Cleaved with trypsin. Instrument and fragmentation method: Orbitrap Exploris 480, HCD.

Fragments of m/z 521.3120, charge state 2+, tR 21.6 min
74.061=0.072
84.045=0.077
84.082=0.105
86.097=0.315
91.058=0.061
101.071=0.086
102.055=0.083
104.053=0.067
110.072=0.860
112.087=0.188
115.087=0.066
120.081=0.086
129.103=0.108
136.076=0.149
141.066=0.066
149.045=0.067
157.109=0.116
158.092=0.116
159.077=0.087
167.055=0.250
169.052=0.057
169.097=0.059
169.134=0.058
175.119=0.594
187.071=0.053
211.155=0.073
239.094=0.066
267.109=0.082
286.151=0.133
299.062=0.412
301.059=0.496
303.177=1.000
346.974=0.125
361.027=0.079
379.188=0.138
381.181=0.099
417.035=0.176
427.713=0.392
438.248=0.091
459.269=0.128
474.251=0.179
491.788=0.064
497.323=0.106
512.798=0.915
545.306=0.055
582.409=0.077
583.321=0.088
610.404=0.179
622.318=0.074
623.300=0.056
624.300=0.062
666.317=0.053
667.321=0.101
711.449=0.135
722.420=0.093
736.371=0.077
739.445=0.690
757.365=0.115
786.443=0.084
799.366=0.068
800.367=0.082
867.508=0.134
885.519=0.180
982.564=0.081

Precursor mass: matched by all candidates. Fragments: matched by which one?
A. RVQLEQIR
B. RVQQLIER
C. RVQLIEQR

C, sequence RVQLIEQR.

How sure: almost certain
Annotated peaks: 84.045 [E-H2O immonium], 86.097 [L/I immonium], 101.071 [Q immonium], 102.055 [E immonium], 112.087 [R-NH3 immonium], 157.109 [y1-H2O], 158.092 [y1-NH3], 175.119 [y1], 286.151 [y2-NH3], 303.177 [y2], 497.323 [b4], 512.798 [precursor-NH3++], 545.306 [y4], 582.409 [a5], 610.404 [b5], 711.449 [a6], 722.420 [b6-NH3], 739.445 [b6], 786.443 [y6], 867.508 [b7], 885.519 [y7]